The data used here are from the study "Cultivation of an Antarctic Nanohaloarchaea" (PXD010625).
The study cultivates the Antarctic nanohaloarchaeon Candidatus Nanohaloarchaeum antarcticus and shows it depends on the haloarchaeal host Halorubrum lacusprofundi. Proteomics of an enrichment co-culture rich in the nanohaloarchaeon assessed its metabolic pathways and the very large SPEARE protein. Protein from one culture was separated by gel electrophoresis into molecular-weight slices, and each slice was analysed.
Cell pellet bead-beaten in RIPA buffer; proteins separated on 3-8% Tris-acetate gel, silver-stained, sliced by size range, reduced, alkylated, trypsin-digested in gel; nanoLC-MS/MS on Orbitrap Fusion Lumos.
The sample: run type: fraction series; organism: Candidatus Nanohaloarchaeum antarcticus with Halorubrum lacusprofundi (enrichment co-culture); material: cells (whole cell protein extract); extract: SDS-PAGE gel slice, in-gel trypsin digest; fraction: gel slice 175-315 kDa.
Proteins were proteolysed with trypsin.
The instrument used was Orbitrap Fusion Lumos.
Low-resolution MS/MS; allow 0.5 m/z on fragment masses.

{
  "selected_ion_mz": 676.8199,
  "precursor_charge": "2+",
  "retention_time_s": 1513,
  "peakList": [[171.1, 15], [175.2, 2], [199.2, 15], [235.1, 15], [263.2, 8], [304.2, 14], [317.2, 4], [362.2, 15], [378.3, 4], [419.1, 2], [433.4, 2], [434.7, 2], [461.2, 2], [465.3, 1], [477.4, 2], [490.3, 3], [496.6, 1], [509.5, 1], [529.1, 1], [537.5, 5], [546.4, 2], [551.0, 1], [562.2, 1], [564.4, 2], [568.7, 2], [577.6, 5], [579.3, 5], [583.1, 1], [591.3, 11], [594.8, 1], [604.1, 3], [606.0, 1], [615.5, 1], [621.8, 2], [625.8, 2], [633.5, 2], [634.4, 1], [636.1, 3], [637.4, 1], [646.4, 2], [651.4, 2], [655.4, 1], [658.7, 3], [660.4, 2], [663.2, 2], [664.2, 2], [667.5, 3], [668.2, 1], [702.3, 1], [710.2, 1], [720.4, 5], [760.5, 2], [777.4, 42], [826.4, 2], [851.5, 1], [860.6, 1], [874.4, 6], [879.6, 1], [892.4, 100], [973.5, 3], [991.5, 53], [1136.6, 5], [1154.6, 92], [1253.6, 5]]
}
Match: VVYVDGETADER
ID confidence: 99%
Runners-up: none found
Chemical formula: C57H89N15O23
Theoretical neutral mass: 1351.6256 Da
Precursor error: -0.2 ppm
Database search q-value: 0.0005
Observed mass: 1351.625 Da
Fragment matches: 175.2: y1 | 304.2: y2 | 419.1: y3 | 490.3: y4 | 591.3: y5 | 720.4: y6 | 777.4: y7 | 892.4: y8 | 991.5: y9 | 1154.6: y10 | 1253.6: y11 | 199.2: b2 | 362.2: b3 | 633.5: b6 | 874.4: y8-H2O | 973.5: y9-H2O | 1136.6: y10-H2O | 171.1: a2